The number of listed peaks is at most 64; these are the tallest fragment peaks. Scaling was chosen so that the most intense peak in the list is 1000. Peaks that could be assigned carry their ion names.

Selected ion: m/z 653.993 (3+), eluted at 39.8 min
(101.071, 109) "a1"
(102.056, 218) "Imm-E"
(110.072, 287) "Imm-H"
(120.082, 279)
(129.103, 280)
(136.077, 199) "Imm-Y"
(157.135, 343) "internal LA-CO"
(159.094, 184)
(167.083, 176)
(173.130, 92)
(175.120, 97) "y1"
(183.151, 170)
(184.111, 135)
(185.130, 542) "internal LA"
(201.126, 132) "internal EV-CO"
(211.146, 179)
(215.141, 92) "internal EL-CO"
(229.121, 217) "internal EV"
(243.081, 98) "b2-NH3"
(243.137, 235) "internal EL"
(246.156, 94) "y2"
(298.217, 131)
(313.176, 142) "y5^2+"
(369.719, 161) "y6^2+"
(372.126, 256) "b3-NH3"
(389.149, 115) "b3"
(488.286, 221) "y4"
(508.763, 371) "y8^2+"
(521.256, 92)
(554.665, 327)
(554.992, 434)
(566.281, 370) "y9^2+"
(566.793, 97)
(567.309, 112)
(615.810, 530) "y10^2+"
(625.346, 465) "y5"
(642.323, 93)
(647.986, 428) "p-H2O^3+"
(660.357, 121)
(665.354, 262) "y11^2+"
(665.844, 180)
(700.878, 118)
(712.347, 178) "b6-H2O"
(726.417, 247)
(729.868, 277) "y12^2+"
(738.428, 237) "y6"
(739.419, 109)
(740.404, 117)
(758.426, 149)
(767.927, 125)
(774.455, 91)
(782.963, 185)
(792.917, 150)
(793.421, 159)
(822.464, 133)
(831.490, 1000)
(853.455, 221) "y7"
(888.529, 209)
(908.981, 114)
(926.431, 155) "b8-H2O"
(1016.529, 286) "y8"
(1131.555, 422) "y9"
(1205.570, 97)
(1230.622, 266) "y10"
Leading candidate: QMELEVVDYDLHELAR
ID confidence: 99%
Mods: none; Calculated mass: 1958.9408 Da; Explained intensity: 57%; Bond coverage: 12 of 15; From protein: Sensory/regulatory protein RpfC (C3Y92_00205, A0A4P6HFP0); Location: 745-760; Measured neutral mass: 1958.957 Da; Order taken from the database: Q1-E3, E13-L14

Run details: Experimental condition: material: cells; genotype: wild type; treatment: electron donor: methanol; dose: 20 mM; medium: sulfate basal medium with cobalt and vitamin B12; time: mid-exponential phase. Digestion was done with trypsin. Fragment spectra were generated by HCD and measured on Orbitrap Exploris 480.